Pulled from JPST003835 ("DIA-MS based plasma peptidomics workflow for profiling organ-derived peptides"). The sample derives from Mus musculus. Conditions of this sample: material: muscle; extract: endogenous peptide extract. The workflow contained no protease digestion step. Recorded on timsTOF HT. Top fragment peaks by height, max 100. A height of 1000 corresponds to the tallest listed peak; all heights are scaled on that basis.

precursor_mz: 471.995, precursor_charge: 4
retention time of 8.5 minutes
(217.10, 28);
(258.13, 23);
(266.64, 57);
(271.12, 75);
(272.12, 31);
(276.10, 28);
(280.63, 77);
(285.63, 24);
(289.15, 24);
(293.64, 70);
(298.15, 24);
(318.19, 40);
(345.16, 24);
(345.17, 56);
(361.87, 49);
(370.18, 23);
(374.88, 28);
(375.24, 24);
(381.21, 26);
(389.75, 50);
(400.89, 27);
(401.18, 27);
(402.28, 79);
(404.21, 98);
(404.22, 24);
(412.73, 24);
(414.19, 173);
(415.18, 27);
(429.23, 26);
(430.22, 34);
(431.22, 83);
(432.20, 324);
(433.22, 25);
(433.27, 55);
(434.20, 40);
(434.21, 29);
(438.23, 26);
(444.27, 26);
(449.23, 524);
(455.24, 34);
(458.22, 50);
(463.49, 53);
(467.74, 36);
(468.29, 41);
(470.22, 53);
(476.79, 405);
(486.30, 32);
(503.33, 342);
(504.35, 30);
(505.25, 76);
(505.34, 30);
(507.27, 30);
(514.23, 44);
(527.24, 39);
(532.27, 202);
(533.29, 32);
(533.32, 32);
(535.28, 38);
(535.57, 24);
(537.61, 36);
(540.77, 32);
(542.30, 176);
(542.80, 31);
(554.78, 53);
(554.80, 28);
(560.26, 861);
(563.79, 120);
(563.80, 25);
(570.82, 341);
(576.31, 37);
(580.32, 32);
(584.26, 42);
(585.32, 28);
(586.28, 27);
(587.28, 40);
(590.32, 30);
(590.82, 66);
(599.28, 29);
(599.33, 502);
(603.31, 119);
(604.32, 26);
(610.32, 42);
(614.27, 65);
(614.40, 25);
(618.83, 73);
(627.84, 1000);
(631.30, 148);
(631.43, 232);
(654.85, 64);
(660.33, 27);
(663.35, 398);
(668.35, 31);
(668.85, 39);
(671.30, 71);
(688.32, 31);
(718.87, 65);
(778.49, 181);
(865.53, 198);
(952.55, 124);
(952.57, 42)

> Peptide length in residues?
It has 18 residues.

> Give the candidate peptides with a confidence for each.
MRGSQAGGGMSSFKTRVK, probability 0.99

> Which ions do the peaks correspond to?
402.28 y3
503.33 y4
631.43 y5
778.49 y6
389.75 y6++
865.53 y7
433.27 y7++
952.55 y8
476.79 y8++
318.19 y8+++
542.30 y9++
361.87 y9+++
570.82 y10++
599.33 y11++
627.84 y12++
663.35 y13++
585.32 y17+++
345.17 b3
432.20 b4
560.26 b5
280.63 b5++
631.30 b6
688.32 b7
486.30 y4-NH3
614.40 y5-NH3
533.29 y9-H2O++
590.32 y11-H2O++
618.83 y12-H2O++
654.85 y13-NH3++
718.87 y14-NH3++
271.12 b2-NH3
414.19 b4-H2O
415.18 b4-NH3
272.12 b5-NH3++
614.27 b6-NH3
671.30 b7-NH3
404.21 a4
532.27 a5
603.31 a6
660.33 a7
467.74 p-NH3++++
533.32 internal-FKTR

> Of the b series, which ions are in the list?
b3, b4, b5, b6 and b7.

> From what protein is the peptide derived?
Seminal vesicle secretory protein 5 (Svs5, P30933), residues 100 to 117.

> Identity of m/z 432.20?
The signal at m/z 432.20 corresponds to b4, namely the first 4 residues (MRGS), charge 1+.

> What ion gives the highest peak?
The annotation at m/z 627.84 is y12++, which stands for the last 12 residues (GGGMSSFKTRVK), charge 2+.